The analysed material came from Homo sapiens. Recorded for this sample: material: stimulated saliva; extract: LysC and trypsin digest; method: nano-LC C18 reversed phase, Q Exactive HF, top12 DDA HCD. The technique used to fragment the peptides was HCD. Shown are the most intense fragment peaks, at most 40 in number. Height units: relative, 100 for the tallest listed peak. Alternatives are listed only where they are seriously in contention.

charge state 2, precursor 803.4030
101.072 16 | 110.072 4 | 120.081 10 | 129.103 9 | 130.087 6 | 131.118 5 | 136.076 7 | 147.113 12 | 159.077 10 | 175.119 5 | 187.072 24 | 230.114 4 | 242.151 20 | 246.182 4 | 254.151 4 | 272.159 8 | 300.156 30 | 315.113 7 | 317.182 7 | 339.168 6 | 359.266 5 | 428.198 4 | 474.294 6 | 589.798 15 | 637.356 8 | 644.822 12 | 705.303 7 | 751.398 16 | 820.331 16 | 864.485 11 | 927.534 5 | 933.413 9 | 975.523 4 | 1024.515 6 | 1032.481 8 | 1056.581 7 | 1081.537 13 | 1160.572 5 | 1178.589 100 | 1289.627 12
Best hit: DAIQPGC(+57.02)INYDLVK (prob. 99%)
Calculated monoisotopic mass: 1604.7868 Da | Precursor error: +2.9 ppm | Bonds covered: 12 of 13 | Protein match: Plastin-3 (PLS3, P13797) | Species: Homo sapiens | Observed mass: 1604.791 Da
Peak annotations:
101.072	imm Q
129.103	y1-H2O
130.087	y1-NH3
136.076	imm Y
147.113	y1
159.077	a2
187.072	b2
242.151	internal IQ
246.182	y2
272.159	a3
300.156	b3
315.113	internal PGC(+57.02)
359.266	y3
428.198	internal PGC(+57.02)I
474.294	y4
589.798	y10++
637.356	y5
644.822	y11-H2O++
705.303	internal PGC(+57.02)INY
751.398	y6
864.485	y7
1024.515	y8
1081.537	y9
1160.572	y10-H2O
1178.589	y10
1289.627	y11-NH3